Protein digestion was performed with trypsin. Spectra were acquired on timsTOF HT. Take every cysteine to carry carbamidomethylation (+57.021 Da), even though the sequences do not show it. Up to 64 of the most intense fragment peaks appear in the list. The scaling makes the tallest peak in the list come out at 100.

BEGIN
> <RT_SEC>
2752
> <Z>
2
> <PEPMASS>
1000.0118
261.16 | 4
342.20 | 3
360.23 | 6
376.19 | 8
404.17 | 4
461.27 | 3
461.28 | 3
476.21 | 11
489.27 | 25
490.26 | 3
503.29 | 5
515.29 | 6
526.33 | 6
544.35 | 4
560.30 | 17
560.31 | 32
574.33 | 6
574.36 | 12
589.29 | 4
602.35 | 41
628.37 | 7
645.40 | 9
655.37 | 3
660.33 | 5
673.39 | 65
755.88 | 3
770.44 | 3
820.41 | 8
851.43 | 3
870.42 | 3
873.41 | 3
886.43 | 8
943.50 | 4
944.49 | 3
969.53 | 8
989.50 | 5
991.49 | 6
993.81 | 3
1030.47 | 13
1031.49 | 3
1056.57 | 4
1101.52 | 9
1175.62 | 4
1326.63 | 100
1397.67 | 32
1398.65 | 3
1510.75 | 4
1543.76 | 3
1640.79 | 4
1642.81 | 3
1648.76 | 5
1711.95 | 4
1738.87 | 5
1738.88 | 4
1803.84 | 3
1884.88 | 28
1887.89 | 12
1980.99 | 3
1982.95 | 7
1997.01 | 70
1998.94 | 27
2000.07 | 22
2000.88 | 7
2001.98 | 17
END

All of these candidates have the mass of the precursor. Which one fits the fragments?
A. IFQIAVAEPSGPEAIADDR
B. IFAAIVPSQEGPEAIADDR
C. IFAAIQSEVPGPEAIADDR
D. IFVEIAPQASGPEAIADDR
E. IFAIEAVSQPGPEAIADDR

Option D. How many b and y ions does each candidate match? 9 for A, 7 for B, 7 for C, 20 for D and 8 for E.

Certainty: 0.99
Annotated peaks:
- 261.16: b2+
- 342.20: int. VEI
- 360.23: b3+
- 376.19: int. FVE
- 461.27: a4+
- 476.21: y4+
- 489.27: b4+
- 574.36: a5+
- 589.29: y5+
- 602.35: b5+
- 645.40: a6+
- 655.37: b6-H2O+
- 660.33: y6+
- 673.39: b6+
- 755.88: y15++
- 770.44: b7+
- 820.41: y16++
- 886.43: y8+
- 969.53: b9+
- 991.49: precursor-NH3++
- 1030.47: y10+
- 1056.57: b10+
- 1101.52: y11+
- 1326.63: y13+
- 1397.67: y14+
- 1510.75: y15+
- 1738.87: y17+